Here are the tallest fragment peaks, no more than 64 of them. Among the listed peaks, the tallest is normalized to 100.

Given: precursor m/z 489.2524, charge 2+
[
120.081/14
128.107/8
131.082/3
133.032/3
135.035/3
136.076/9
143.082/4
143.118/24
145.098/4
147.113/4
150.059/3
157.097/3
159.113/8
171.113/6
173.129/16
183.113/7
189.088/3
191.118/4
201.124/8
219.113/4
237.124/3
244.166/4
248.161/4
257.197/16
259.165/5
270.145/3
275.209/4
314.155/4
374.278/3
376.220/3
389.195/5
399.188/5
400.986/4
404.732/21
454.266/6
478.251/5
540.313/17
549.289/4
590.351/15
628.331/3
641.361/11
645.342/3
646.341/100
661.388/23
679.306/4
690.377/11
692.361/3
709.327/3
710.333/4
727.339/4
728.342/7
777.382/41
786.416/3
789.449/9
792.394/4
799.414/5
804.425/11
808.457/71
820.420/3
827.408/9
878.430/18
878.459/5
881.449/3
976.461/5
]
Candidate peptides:
* VTMPATETK	firm
Bond coverage: 7 of 8; Protein: Melanoma-associated antigen D2 (MAGED2, Q9UNF1); Precursor neutral mass: 976.490 Da
Interpreted peaks:
[
120.081/14 unassigned
128.107/8 unassigned
131.082/3 unassigned
133.032/3 unassigned
135.035/3 unassigned
136.076/9 unassigned
143.082/4 unassigned
143.118/24 unassigned
145.098/4 unassigned
147.113/4 y1
150.059/3 unassigned
157.097/3 unassigned
159.113/8 unassigned
171.113/6 unassigned
173.129/16 a2
183.113/7 b2-18
189.088/3 unassigned
191.118/4 unassigned
201.124/8 b2
219.113/4 unassigned
237.124/3 unassigned
244.166/4 unassigned
248.161/4 y2
257.197/16 unassigned
259.165/5 unassigned
270.145/3 internal PAT
275.209/4 unassigned
314.155/4 b3-18
374.278/3 unassigned
376.220/3 unassigned
389.195/5 y7^2
399.188/5 internal PATE
400.986/4 unassigned
404.732/21 unassigned
454.266/6 unassigned
478.251/5 y4
540.313/17 unassigned
549.289/4 y5
590.351/15 unassigned
628.331/3 y6-18
641.361/11 unassigned
645.342/3 unassigned
646.341/100 y6
661.388/23 unassigned
679.306/4 unassigned
690.377/11 unassigned
692.361/3 unassigned
709.327/3 unassigned
710.333/4 unassigned
727.339/4 unassigned
728.342/7 unassigned
777.382/41 y7
786.416/3 unassigned
789.449/9 unassigned
792.394/4 unassigned
799.414/5 unassigned
804.425/11 unassigned
808.457/71 unassigned
820.420/3 unassigned
827.408/9 unassigned
878.430/18 y8
878.459/5 unassigned
881.449/3 unassigned
976.461/5 unassigned
]

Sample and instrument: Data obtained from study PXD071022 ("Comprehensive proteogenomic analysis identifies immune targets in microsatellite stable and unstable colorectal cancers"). Sample organism: Homo sapiens. Sample conditions: material: primary tumor tissue (colon); clinical group: colorectal adenocarcinoma; extract: HLA class I peptides (W6/32 immunoprecipitation). Peptides analyzed as is, no protease digest. Run on Orbitrap Ascend.